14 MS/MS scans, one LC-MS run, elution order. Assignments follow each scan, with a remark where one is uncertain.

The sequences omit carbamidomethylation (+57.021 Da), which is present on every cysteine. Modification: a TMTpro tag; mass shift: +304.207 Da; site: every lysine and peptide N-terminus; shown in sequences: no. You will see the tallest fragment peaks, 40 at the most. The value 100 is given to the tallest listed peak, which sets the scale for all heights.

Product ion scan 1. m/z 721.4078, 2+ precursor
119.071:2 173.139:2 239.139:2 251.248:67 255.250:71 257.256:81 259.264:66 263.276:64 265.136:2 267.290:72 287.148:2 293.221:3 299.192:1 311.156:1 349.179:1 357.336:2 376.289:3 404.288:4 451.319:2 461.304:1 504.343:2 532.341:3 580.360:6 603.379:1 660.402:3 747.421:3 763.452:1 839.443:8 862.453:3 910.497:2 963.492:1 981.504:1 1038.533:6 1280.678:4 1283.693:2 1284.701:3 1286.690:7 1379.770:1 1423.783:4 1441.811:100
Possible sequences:
1. VGAAGSDEK (confidence 90%)
Calculated mass: 1440.8070 Da | Precursor error: -4.1 ppm | Order not fixed by the main ion series: none
Assigned peaks:
119.071 2 n/a
173.139 2 n/a
239.139 2 n/a
251.248 67 n/a
255.250 71 n/a
257.256 81 n/a
259.264 66 n/a
263.276 64 n/a
265.136 2 n/a
267.290 72 n/a
287.148 2 n/a
293.221 3 n/a
299.192 1 n/a
311.156 1 n/a
349.179 1 n/a
357.336 2 n/a
376.289 3 a1
404.288 4 b1
451.319 2 y1
461.304 1 b2
504.343 2 a3
532.341 3 b3
580.360 6 y2
603.379 1 b4
660.402 3 b5
747.421 3 b6
763.452 1 n/a
839.443 8 y5
862.453 3 b7
910.497 2 y6
963.492 1 y7-H2O
981.504 1 y7
1038.533 6 y8
1280.678 4 n/a
1283.693 2 n/a
1284.701 3 n/a
1286.690 7 n/a
1379.770 1 n/a
1423.783 4 n/a
1441.811 100 prec

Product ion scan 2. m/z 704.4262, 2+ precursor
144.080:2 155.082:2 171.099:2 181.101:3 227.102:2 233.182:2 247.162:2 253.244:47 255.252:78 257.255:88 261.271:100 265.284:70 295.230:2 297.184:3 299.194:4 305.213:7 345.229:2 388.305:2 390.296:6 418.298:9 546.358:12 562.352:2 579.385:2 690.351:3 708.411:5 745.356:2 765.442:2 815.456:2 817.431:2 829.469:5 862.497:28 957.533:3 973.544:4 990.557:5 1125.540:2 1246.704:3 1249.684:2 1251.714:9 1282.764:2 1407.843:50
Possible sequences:
1. IQPGEQK (confidence 90%)
Calculated mass: 1406.8379 Da | Precursor error: -0.0 ppm | Order not fixed by the main ion series: G4-E5
Assigned peaks:
144.080 2 n/a
155.082 2 n/a
171.099 2 n/a
181.101 3 n/a
227.102 2 n/a
233.182 2 n/a
247.162 2 n/a
253.244 47 n/a
255.252 78 n/a
257.255 88 n/a
261.271 100 n/a
265.284 70 n/a
295.230 2 n/a
297.184 3 n/a
299.194 4 n/a
305.213 7 intact tag
345.229 2 n/a
388.305 2 n/a
390.296 6 n/a
418.298 9 b1
546.358 12 b2
562.352 2 y2-NH3
579.385 2 y2
690.351 3 n/a
708.411 5 n/a
745.356 2 n/a
765.442 2 y4
815.456 2 n/a
817.431 2 n/a
829.469 5 b5
862.497 28 y5
957.533 3 b6
973.544 4 n/a
990.557 5 y6
1125.540 2 n/a
1246.704 3 n/a
1249.684 2 n/a
1251.714 9 n/a
1282.764 2 n/a
1407.843 50 prec

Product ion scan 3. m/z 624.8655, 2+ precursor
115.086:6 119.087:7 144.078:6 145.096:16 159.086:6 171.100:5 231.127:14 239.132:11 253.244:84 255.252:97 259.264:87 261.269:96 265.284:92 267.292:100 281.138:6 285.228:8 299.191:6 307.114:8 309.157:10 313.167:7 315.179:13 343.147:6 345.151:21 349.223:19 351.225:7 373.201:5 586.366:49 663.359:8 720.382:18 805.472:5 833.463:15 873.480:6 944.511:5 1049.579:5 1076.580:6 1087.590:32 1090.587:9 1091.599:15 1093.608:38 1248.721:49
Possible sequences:
1. ATADGLIQR (confidence 70%)
2. none of these (confidence 30%)
Assigned peaks:
115.086 6 n/a
119.087 7 n/a
144.078 6 n/a
145.096 16 n/a
159.086 6 n/a
171.100 5 n/a
231.127 14 n/a
239.132 11 n/a
253.244 84 n/a
255.252 97 n/a
259.264 87 n/a
261.269 96 n/a
265.284 92 n/a
267.292 100 n/a
281.138 6 n/a
285.228 8 n/a
299.191 6 n/a
307.114 8 n/a
309.157 10 n/a
313.167 7 n/a
315.179 13 n/a
343.147 6 n/a
345.151 21 n/a
349.223 19 n/a
351.225 7 n/a
373.201 5 n/a
586.366 49 y5
663.359 8 b4
720.382 18 b5
805.472 5 a6
833.463 15 b6
873.480 6 y8
944.511 5 n/a
1049.579 5 n/a
1076.580 6 n/a
1087.590 32 n/a
1090.587 9 n/a
1091.599 15 n/a
1093.608 38 n/a
1248.721 49 prec

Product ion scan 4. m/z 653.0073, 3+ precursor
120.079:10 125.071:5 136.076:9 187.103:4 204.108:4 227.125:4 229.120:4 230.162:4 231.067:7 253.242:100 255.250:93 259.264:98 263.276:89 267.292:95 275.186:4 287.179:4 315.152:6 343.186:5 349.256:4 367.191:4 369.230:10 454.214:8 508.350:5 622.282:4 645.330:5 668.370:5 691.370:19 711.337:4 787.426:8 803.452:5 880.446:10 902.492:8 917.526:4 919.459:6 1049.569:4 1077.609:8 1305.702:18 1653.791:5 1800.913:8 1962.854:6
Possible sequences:
1. RDDILCPDCGK (confidence 70%)
2. none of these (confidence 30%)
Assigned peaks:
120.079 10 n/a
125.071 5 n/a
136.076 9 n/a
187.103 4 n/a
204.108 4 n/a
227.125 4 n/a
229.120 4 n/a
230.162 4 n/a
231.067 7 n/a
253.242 100 n/a
255.250 93 n/a
259.264 98 n/a
263.276 89 n/a
267.292 95 n/a
275.186 4 n/a
287.179 4 n/a
315.152 6 n/a
343.186 5 n/a
349.256 4 n/a
367.191 4 n/a
369.230 10 n/a
454.214 8 n/a
508.350 5 y2
622.282 4 n/a
645.330 5 b8^2+
668.370 5 y3
691.370 19 b3
711.337 4 n/a
787.426 8 b4-NH3
803.452 5 n/a
880.446 10 y5
902.492 8 n/a
917.526 4 b5
919.459 6 n/a
1049.569 4 n/a
1077.609 8 n/a
1305.702 18 n/a
1653.791 5 n/a
1800.913 8 n/a
1962.854 6 n/a

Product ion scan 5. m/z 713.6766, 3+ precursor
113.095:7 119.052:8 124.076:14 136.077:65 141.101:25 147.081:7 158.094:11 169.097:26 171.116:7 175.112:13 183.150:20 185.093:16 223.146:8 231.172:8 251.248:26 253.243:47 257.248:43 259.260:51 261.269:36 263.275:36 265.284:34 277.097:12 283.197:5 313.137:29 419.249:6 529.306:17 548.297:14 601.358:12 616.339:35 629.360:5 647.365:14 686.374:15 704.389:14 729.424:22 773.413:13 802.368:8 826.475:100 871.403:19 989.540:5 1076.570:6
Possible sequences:
1. SS[Phospho]SVGSSSSYPISPAVSR (confidence 40%)
2. SSS[Phospho]VGSSSSYPISPAVSR (confidence 40%)
3. S[Phospho]SSVGSSSSYPISPAVSR (confidence 15%)
Too few site-determining ions to place the modification firmly.
Assigned peaks (top candidate):
113.095 7 n/a
119.052 8 n/a
124.076 14 n/a
136.077 65 imm. Y
141.101 25 n/a
147.081 7 n/a
158.094 11 y1-NH3
169.097 26 n/a
171.116 7 n/a
175.112 13 n/a
183.150 20 n/a
185.093 16 n/a
223.146 8 n/a
231.172 8 n/a
251.248 26 n/a
253.243 47 n/a
257.248 43 n/a
259.260 51 n/a
261.269 36 n/a
263.275 36 n/a
265.284 34 n/a
277.097 12 n/a
283.197 5 n/a
313.137 29 n/a
419.249 6 n/a
529.306 17 y5
548.297 14 b3-H3PO4
601.358 12 n/a
616.339 35 y6
629.360 5 n/a
647.365 14 b4-H3PO4
686.374 15 n/a
704.389 14 b5-H3PO4
729.424 22 y7
773.413 13 n/a
802.368 8 b5
826.475 100 y8
871.403 19 n/a
989.540 5 y9
1076.570 6 y10

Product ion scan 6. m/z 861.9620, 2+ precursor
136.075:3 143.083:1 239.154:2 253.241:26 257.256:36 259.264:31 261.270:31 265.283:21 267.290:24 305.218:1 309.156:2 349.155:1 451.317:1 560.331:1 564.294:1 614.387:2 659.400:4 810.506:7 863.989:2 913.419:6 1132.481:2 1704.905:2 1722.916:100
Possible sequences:
1. GSDFSDPVYK (confidence 80%)
2. none of these (confidence 20%)
Assigned peaks:
136.075 3 imm. Y
143.083 1 n/a
239.154 2 n/a
253.241 26 n/a
257.256 36 n/a
259.264 31 n/a
261.270 31 n/a
265.283 21 n/a
267.290 24 n/a
305.218 1 n/a
309.156 2 n/a
349.155 1 n/a
451.317 1 y1
560.331 1 n/a
564.294 1 b3
614.387 2 y2
659.400 4 n/a
810.506 7 y4
863.989 2 n/a
913.419 6 b6
1132.481 2 n/a
1704.905 2 n/a
1722.916 100 prec

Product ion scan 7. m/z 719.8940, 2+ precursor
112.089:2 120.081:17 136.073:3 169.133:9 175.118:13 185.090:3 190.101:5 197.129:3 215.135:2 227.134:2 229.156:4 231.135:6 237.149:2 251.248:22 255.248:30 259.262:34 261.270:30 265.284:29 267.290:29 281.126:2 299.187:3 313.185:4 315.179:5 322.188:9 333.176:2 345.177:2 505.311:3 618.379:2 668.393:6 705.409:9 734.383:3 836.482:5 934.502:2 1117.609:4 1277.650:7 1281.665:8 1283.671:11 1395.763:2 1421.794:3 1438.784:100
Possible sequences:
1. AELSPVTDFR (confidence 80%)
2. none of these (confidence 20%)
Assigned peaks:
112.089 2 n/a
120.081 17 imm. F
136.073 3 n/a
169.133 9 n/a
175.118 13 y1
185.090 3 n/a
190.101 5 n/a
197.129 3 n/a
215.135 2 n/a
227.134 2 n/a
229.156 4 n/a
231.135 6 n/a
237.149 2 n/a
251.248 22 n/a
255.248 30 n/a
259.262 34 n/a
261.270 30 n/a
265.284 29 n/a
267.290 29 n/a
281.126 2 n/a
299.187 3 n/a
313.185 4 n/a
315.179 5 n/a
322.188 9 y2
333.176 2 n/a
345.177 2 n/a
505.311 3 n/a
618.379 2 b3
668.393 6 n/a
705.409 9 b4
734.383 3 y6
836.482 5 n/a
934.502 2 y8
1117.609 4 b8
1277.650 7 n/a
1281.665 8 n/a
1283.671 11 n/a
1395.763 2 n/a
1421.794 3 n/a
1438.784 100 prec

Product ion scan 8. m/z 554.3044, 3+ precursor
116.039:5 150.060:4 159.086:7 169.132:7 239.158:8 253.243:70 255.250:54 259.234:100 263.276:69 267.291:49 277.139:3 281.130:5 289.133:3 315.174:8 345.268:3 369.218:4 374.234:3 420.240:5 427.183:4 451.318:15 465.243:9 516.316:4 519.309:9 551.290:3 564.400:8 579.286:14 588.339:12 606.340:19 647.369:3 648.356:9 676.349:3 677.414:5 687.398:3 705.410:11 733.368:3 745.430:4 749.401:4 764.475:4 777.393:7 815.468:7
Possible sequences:
1. CNPGLADIIVER (confidence 60%)
2. none of these (confidence 40%)
Assigned peaks:
116.039 5 n/a
150.060 4 n/a
159.086 7 n/a
169.132 7 n/a
239.158 8 n/a
253.243 70 n/a
255.250 54 n/a
259.234 100 n/a
263.276 69 n/a
267.291 49 n/a
277.139 3 n/a
281.130 5 n/a
289.133 3 n/a
315.174 8 n/a
345.268 3 n/a
369.218 4 n/a
374.234 3 n/a
420.240 5 n/a
427.183 4 n/a
451.318 15 n/a
465.243 9 b1
516.316 4 y4
519.309 9 n/a
551.290 3 a2
564.400 8 n/a
579.286 14 b2
588.339 12 n/a
606.340 19 n/a
647.369 3 n/a
648.356 9 a3
676.349 3 b3
677.414 5 n/a
687.398 3 n/a
705.410 11 n/a
733.368 3 b4
745.430 4 n/a
749.401 4 n/a
764.475 4 n/a
777.393 7 n/a
815.468 7 y7

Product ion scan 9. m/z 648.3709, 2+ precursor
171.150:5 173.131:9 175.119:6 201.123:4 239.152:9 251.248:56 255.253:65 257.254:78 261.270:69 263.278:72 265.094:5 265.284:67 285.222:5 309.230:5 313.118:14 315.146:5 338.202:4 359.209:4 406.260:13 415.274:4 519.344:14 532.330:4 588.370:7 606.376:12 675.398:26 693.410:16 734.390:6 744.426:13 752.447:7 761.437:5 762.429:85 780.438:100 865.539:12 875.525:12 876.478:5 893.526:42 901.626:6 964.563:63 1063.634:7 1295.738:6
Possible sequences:
1. TISSSLAVVD (confidence 99%)
Calculated mass: 1294.7305 Da | Precursor error: -2.5 ppm | Order not fixed by the main ion series: V9-D10
Assigned peaks:
171.150 5 n/a
173.131 9 n/a
175.119 6 n/a
201.123 4 int. IS
239.152 9 n/a
251.248 56 n/a
255.253 65 n/a
257.254 78 n/a
261.270 69 n/a
263.278 72 n/a
265.094 5 n/a
265.284 67 n/a
285.222 5 n/a
309.230 5 n/a
313.118 14 n/a
315.146 5 n/a
338.202 4 n/a
359.209 4 n/a
406.260 13 b1
415.274 4 n/a
519.344 14 b2
532.330 4 n/a
588.370 7 b3-H2O
606.376 12 b3
675.398 26 b4-H2O
693.410 16 b4
734.390 6 n/a
744.426 13 n/a
752.447 7 a5
761.437 5 n/a
762.429 85 b5-H2O
780.438 100 b5
865.539 12 n/a
875.525 12 b6-H2O
876.478 5 n/a
893.526 42 b6
901.626 6 n/a
964.563 63 b7
1063.634 7 b8
1295.738 6 prec

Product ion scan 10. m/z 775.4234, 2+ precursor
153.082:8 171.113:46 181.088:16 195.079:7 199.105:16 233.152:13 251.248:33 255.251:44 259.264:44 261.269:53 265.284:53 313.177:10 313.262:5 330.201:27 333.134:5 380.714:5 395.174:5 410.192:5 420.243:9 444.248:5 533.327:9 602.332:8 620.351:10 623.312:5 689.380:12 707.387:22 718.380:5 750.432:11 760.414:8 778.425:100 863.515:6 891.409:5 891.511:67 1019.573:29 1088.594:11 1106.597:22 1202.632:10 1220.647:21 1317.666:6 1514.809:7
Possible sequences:
1. DISSAIQSNPTL (confidence 99%)
Calculated mass: 1548.8320 Da | Precursor error: +0.2 ppm | Protein: Ribonuclease inhibitor (Rnh1, A0A061IDQ0) | Protein positions: 80-91 | Order not fixed by the main ion series: T11-L12
Assigned peaks:
153.082 8 n/a
171.113 46 n/a
181.088 16 n/a
195.079 7 n/a
199.105 16 n/a
233.152 13 y2
251.248 33 n/a
255.251 44 n/a
259.264 44 n/a
261.269 53 n/a
265.284 53 n/a
313.177 10 n/a
313.262 5 n/a
330.201 27 y3
333.134 5 n/a
380.714 5 n/a
395.174 5 n/a
410.192 5 n/a
420.243 9 b1
444.248 5 y4
533.327 9 b2
602.332 8 n/a
620.351 10 b3
623.312 5 n/a
689.380 12 b4-H2O
707.387 22 b4
718.380 5 n/a
750.432 11 a5
760.414 8 b5-H2O
778.425 100 b5
863.515 6 a6
891.409 5 n/a
891.511 67 b6
1019.573 29 b7
1088.594 11 b8-H2O
1106.597 22 b8
1202.632 10 b9-H2O
1220.647 21 b9
1317.666 6 n/a
1514.809 7 n/a

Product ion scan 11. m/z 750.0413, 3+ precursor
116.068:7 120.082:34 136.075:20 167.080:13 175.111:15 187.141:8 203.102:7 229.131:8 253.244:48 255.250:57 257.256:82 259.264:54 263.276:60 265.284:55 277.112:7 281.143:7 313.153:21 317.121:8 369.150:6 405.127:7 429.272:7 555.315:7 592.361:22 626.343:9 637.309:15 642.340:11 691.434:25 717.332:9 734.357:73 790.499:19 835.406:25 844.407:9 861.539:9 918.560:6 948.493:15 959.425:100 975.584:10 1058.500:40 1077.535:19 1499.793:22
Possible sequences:
1. YSSSDDVIELTPSNFNR (confidence 99%)
Calculated mass: 2247.0980 Da | Precursor error: +1.8 ppm | Protein: Protein disulfide-isomerase A6 (Pdia6, A0A8C2MCQ6) | Protein positions: 26-42 | Order not fixed by the main ion series: Y1-S2, S4-D5, S13-R17
Assigned peaks:
116.068 7 n/a
120.082 34 imm. F
136.075 20 imm. Y
167.080 13 n/a
175.111 15 n/a
187.141 8 n/a
203.102 7 n/a
229.131 8 n/a
253.244 48 n/a
255.250 57 n/a
257.256 82 n/a
259.264 54 n/a
263.276 60 n/a
265.284 55 n/a
277.112 7 n/a
281.143 7 n/a
313.153 21 n/a
317.121 8 n/a
369.150 6 n/a
405.127 7 int. SSDD
429.272 7 n/a
555.315 7 b2
592.361 22 n/a
626.343 9 n/a
637.309 15 y5
642.340 11 b3
691.434 25 n/a
717.332 9 y6-NH3
734.357 73 y6
790.499 19 n/a
835.406 25 y7
844.407 9 b5
861.539 9 n/a
918.560 6 n/a
948.493 15 y8
959.425 100 b6
975.584 10 n/a
1058.500 40 b7
1077.535 19 y9
1499.793 22 n/a

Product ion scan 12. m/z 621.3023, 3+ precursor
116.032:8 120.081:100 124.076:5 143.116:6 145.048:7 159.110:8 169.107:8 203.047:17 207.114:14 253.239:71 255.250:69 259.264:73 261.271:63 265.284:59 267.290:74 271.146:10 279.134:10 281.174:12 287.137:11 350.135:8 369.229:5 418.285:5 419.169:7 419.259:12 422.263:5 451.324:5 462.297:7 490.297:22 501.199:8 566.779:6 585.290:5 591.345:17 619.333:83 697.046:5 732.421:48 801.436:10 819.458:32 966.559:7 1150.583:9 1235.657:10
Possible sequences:
1. NAEISFDSVCGVPY (confidence 85%)
2. none of these (confidence 15%)
Calculated mass: 1860.8889 Da | Precursor error: -2.0 ppm | Protein: Uridine 5'-monophosphate synthase (Umps, G3GSP0) | Protein positions: 63-76 | Order not fixed by the main ion series: F6-V12, P13-Y14
Assigned peaks:
116.032 8 n/a
120.081 100 imm. F
124.076 5 n/a
143.116 6 n/a
145.048 7 n/a
159.110 8 n/a
169.107 8 n/a
203.047 17 n/a
207.114 14 n/a
253.239 71 n/a
255.250 69 n/a
259.264 73 n/a
261.271 63 n/a
265.284 59 n/a
267.290 74 n/a
271.146 10 n/a
279.134 10 y2
281.174 12 n/a
287.137 11 n/a
350.135 8 int. SFD
369.229 5 n/a
418.285 5 n/a
419.169 7 n/a
419.259 12 b1
422.263 5 n/a
451.324 5 n/a
462.297 7 a2
490.297 22 b2
501.199 8 n/a
566.779 6 n/a
585.290 5 n/a
591.345 17 a3
619.333 83 b3
697.046 5 n/a
732.421 48 b4
801.436 10 b5-H2O
819.458 32 b5
966.559 7 n/a
1150.583 9 b8-H2O
1235.657 10 n/a

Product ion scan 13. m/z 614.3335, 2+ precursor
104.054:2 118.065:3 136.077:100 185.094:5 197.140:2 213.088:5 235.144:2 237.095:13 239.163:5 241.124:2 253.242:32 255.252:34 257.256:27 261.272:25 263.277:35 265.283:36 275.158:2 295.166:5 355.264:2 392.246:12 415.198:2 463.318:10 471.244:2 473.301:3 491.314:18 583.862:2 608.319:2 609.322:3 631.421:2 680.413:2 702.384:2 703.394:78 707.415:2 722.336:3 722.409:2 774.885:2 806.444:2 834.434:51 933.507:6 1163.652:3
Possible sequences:
1. SVPDMVYL (confidence 95%)
Calculated mass: 1226.6542 Da | Precursor error: -1.4 ppm | Order not fixed by the main ion series: P3-D4, Y7-L8
Assigned peaks:
104.054 2 imm. M
118.065 3 n/a
136.077 100 imm. Y
185.094 5 int. PD-CO
197.140 2 n/a
213.088 5 int. PD
235.144 2 n/a
237.095 13 n/a
239.163 5 n/a
241.124 2 n/a
253.242 32 n/a
255.252 34 n/a
257.256 27 n/a
261.272 25 n/a
263.277 35 n/a
265.283 36 n/a
275.158 2 n/a
295.166 5 y2
355.264 2 n/a
392.246 12 b1
415.198 2 n/a
463.318 10 a2
471.244 2 n/a
473.301 3 b2-H2O
491.314 18 b2
583.862 2 n/a
608.319 2 n/a
609.322 3 n/a
631.421 2 n/a
680.413 2 n/a
702.384 2 n/a
703.394 78 b4
707.415 2 n/a
722.336 3 n/a
722.409 2 n/a
774.885 2 n/a
806.444 2 a5
834.434 51 b5
933.507 6 b6
1163.652 3 n/a

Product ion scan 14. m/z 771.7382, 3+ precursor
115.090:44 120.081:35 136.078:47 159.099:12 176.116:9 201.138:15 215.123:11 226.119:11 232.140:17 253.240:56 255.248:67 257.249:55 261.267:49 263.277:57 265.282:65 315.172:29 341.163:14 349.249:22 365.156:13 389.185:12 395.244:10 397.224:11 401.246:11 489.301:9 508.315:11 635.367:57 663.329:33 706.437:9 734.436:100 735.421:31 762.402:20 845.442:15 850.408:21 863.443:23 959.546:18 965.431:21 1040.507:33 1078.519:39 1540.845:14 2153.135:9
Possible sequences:
1. TTQVPQYILDDFIQN[Deamidated]GR (confidence 90%)
Calculated mass: 2312.1973 Da | Precursor error: -2.0 ppm | Order not fixed by the main ion series: T1-Q3, P5-Q6, Y7-I8, D11-N15, G16-R17
Assigned peaks:
115.090 44 n/a
120.081 35 imm. F
136.078 47 imm. Y
159.099 12 n/a
176.116 9 n/a
201.138 15 n/a
215.123 11 n/a
226.119 11 n/a
232.140 17 y2
253.240 56 n/a
255.248 67 n/a
257.249 55 n/a
261.267 49 n/a
263.277 57 n/a
265.282 65 n/a
315.172 29 n/a
341.163 14 n/a
349.249 22 n/a
365.156 13 n/a
389.185 12 n/a
395.244 10 n/a
397.224 11 n/a
401.246 11 n/a
489.301 9 b2-H2O
508.315 11 n/a
635.367 57 b3
663.329 33 n/a
706.437 9 a4
734.436 100 b4
735.421 31 n/a
762.402 20 n/a
845.442 15 n/a
850.408 21 y7
863.443 23 n/a
959.546 18 b6
965.431 21 y8
1040.507 33 n/a
1078.519 39 y9
1540.845 14 n/a
2153.135 9 n/a

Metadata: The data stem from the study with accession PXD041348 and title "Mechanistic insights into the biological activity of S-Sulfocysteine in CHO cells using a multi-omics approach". Material from Cricetulus griseus was analysed. Experimental condition: run type: fraction series; strain: CHO-K1 GS; material: cells; extract: tryptic peptides, high pH reversed-phase fraction; fraction: fraction 2. Protease for the digest: trypsin. Measurements were performed with timsTOF Pro as the instrument.